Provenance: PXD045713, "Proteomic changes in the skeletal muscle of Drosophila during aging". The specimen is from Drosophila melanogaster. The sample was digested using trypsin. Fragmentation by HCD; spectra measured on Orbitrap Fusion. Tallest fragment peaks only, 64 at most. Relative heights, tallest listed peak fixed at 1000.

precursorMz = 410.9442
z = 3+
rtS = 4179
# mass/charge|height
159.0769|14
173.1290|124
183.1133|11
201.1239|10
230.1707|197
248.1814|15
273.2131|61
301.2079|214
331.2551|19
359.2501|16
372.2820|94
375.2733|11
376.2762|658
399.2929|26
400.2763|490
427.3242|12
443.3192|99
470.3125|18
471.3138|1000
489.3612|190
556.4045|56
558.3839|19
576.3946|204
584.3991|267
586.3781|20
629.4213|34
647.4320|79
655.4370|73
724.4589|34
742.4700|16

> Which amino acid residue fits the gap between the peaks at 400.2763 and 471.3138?
The residue matching the gap of 71.0375 is alanine (A), residue mass 71.0371.

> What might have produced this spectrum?
[TMT6plex]-AVAIASLK[TMT6plex] - 99%

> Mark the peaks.
471.3138 is b3+; 376.2762 is y1+; 400.2763 is b2+; 584.3991 is b4+; 301.2079 is b1+; 576.3946 is y3+; 230.1707 is whole tag; 489.3612 is y2+; 173.1290 is int(SL-CO); 443.3192 is a3+; 372.2820 is a2+; 647.4320 is y4+; 655.4370 is b5+; 273.2131 is a1+; 556.4045 is a4+; 724.4589 is b6-H2O+; 629.4213 is y4-H2O+; 558.3839 is y3-H2O+; 359.2501 is y1-NH3+; 742.4700 is b6+; 159.0769 is int(AS); 183.1133 is int(SL-H2O); 201.1239 is int(SL)

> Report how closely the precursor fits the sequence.
Theoretical m/z = 410.9444, thus error = -0.4 ppm.

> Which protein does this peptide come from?
dihydrolipoyllysine-residue acetyltransferase (Dlat, Q9VM14), residues 347 to 354 (other genes whose proteins hold it: 1).

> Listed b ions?
b1, b2, b3, b4, b5 and b6.